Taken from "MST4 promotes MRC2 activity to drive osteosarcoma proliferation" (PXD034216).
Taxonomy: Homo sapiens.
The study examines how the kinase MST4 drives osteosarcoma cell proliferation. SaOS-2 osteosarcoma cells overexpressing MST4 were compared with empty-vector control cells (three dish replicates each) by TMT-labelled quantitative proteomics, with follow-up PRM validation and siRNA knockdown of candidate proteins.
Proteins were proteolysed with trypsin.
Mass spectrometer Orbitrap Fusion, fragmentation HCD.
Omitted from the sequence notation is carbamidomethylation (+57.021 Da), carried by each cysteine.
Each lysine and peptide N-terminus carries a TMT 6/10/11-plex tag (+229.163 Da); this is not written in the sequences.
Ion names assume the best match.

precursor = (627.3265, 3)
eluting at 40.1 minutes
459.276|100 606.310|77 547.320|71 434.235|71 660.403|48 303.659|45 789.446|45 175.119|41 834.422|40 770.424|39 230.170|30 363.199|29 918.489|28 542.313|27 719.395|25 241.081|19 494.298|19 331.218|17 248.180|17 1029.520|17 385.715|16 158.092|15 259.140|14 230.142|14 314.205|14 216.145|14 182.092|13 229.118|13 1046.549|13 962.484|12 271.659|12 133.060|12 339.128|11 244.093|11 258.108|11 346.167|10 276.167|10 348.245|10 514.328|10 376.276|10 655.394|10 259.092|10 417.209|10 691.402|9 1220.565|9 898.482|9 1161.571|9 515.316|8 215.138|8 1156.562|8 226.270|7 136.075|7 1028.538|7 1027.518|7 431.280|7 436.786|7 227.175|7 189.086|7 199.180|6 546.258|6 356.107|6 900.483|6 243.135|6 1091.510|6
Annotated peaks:
- y1, 175.119
- y2, 276.167
- y3, 363.199
- y4, 434.235
- y5, 547.320
- y6, 660.403
- y7, 789.446
- y8, 918.489
- y9, 1046.549
- y10, 1161.571
- b1, 331.218
- b2, 459.276
- b3, 606.310
- b4, 719.395
- b5, 834.422
- b6, 962.484
- b8, 1220.565
- y1-NH3, 158.092
- y2-NH3, 259.140
- y4-NH3, 417.209
- y8-H2O, 900.483
- y9-H2O, 1028.538
- y9-NH3, 1029.520
- b3-CH4SO, 542.313
- b4-CH4SO, 655.394
- b5-CH4SO, 770.424
- b6-CH4SO, 898.482
- b7-CH4SO, 1027.518
- b8-CH4SO, 1156.562
- a2, 431.280
- a4, 691.402
- internal ST, 189.086
- internal LL-CO, 199.180
- internal EL-CO, 215.138
- internal LL, 227.175
- internal LD, 229.118
- internal EE-H2O, 241.081
- internal EL, 243.135
- internal DQ, 244.093
- internal QE, 258.108
- internal EE, 259.092
- intact tag, 230.170
Shortlist: {"TQM(+15.99)LDQEELLASTR": "99%"}
Chemical formula: C75[13C]4H135N20[15N]O29S
Monoisotopic mass: 1878.9560 Da
Precursor error: +0.9 ppm
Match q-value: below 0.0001
Species: Homo sapiens
Residues whose order the peaks leave open: none